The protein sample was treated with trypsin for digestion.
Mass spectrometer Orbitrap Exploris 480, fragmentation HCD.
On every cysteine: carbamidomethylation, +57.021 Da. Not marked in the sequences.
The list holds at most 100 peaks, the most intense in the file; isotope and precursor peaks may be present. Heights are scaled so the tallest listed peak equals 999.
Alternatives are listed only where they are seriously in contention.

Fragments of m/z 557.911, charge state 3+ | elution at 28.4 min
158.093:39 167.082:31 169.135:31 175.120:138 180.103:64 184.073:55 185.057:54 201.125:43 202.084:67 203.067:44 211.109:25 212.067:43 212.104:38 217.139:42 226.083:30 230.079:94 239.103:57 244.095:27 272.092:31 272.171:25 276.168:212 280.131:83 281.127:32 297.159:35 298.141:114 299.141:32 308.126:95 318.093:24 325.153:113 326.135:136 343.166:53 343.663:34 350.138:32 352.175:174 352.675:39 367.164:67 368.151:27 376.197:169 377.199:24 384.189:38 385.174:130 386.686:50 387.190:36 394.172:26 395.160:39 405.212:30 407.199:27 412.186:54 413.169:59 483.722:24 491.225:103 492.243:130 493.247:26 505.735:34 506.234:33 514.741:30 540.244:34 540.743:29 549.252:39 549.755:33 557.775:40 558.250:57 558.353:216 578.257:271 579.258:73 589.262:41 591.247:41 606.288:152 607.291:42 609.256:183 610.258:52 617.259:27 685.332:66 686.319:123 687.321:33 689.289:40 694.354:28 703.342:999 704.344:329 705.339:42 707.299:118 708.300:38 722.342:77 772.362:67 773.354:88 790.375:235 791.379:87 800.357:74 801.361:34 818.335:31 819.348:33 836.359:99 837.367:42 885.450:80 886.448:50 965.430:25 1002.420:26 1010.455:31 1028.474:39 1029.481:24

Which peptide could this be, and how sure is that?
KYDSDINEESDSNR, almost certain, 99%

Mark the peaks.
y(1)-NH3 = 158.093, y(1) = 175.120, b(4)-NH3(2+) = 239.103, internal DSD = 318.093, internal DIN = 343.166, y(3) = 376.197, y(3) 13C = 377.199, b(3) = 407.199, y(4) = 491.225, y(5) = 578.257, y(5) 13C = 579.258, b(5) = 609.256, b(5) 13C = 610.258, y(6)-H2O = 689.289, y(6) = 707.299, y(6) 13C = 708.300, b(6) = 722.342, y(7)-H2O = 818.335, precursor(2+) = 836.359, b(8) = 965.430